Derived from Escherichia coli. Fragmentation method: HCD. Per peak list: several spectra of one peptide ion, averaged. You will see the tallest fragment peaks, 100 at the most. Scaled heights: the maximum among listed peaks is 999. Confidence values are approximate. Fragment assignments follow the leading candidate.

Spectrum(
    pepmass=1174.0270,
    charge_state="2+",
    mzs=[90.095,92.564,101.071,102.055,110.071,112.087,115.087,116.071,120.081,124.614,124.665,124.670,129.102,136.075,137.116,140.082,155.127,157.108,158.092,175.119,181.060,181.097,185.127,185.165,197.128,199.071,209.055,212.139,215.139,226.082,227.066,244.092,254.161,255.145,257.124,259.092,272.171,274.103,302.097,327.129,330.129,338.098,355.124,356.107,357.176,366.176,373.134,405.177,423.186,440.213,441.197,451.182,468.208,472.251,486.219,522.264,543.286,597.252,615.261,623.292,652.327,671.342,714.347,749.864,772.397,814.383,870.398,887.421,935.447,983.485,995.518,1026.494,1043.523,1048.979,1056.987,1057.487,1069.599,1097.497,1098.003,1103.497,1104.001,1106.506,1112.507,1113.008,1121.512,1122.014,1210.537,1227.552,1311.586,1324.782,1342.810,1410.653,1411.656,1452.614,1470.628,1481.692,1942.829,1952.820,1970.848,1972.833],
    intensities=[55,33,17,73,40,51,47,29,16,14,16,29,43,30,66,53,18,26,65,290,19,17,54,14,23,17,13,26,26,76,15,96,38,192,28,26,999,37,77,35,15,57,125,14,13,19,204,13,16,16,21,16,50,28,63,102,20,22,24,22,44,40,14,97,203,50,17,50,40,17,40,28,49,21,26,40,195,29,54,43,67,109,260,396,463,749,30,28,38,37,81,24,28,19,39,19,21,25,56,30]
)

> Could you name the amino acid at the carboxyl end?
The residue is arginine (R).

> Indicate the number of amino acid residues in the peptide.
21 residues.

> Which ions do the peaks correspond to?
{"175.119": "y1 +R", "272.171": "y2 +P", "472.251": "y4 +AE", "543.286": "y5 +A", "671.342": "y7 +GA", "772.397": "y8 +T", "887.421": "y9 +D", "1043.523": "y10 +R", "522.264": "y10^2", "623.292": "y12^2 +SD", "244.092": "b2 +EN", "373.134": "b3 +E", "486.219": "b4 +L", "615.261": "b5 +E", "157.108": "y1-H2O", "158.092": "y1-NH3", "254.161": "y2-H2O", "255.145": "y2-NH3", "870.398": "y9-NH3", "1026.494": "y10-NH3", "226.082": "b2-H2O", "227.066": "b2-NH3", "355.124": "b3-H2O", "356.107": "b3-NH3", "468.208": "b4-H2O", "597.252": "b5-H2O", "102.055": "a1", "274.103": "int. DTG", "330.129": "int. EEA", "357.176": "int. NEL", "112.087": "immonium R-NH3"}

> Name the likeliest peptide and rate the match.
* ENELEEAVM[+57.0215]SDRDTGAAAEPR: strong

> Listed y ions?
y1, y2, y4, y5, y7, y8, y9, y10 and y12.